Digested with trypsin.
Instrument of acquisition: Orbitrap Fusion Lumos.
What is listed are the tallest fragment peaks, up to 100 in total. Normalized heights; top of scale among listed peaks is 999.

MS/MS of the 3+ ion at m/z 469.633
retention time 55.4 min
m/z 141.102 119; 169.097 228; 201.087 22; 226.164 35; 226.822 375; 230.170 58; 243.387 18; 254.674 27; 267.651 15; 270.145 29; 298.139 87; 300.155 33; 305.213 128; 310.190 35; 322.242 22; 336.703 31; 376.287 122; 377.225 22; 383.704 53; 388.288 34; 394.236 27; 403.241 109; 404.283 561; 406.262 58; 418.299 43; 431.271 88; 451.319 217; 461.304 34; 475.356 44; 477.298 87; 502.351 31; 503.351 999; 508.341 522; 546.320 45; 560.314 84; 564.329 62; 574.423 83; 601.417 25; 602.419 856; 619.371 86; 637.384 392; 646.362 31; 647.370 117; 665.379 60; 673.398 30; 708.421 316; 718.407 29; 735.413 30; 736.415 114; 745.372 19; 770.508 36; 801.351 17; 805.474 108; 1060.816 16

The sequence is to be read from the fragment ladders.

The precursor is at m/z 469.633, its charge is 3+, and its neutral mass is 1405.877 Da.

y ions, from the C-terminus, starting at water plus a proton (19.018):
y1 451.319: +432.301 = K(+304.21)
y2 508.341: +57.022 = G
y3 637.384: +129.043 = E
y4 708.421: +71.037 = A
y5 805.474: +97.053 = P
Gap from the last y ion to MH+: 601.41 = unidentified residues

b series read N-terminus first; origin at a proton (1.007):
b1 404.283: +403.276 = V with the terminal +304.21
b2 503.351: +99.068 = V
b3 602.419: +99.068 = V
b5 770.508: +168.089 = a gap, perhaps A + P
Going from the last b ion to the whole peptide (MH+ minus water): 618.37 = a gap, perhaps K(+304.21) + W

Matched to [TMTpro]-VVVPAEGK[TMTpro], 1405.879 Da calc.

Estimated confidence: 99%
Fragment annotation: [(141.102, "internal PA-CO"), (169.097, "internal PA"), (201.087, "internal AE"), (226.164, "y1++"), (254.674, "y2++"), (298.139, "internal PAE"), (305.213, "cleaved tag"), (310.190, "y3-H2O++"), (376.287, "a1"), (394.236, "y5-H2O++"), (403.241, "y5++"), (404.283, "b1"), (451.319, "y1"), (475.356, "a2"), (503.351, "b2"), (508.341, "y2"), (574.423, "a3"), (602.419, "b3"), (619.371, "y3-H2O"), (637.384, "y3"), (708.421, "y4"), (770.508, "b5"), (805.474, "y5")]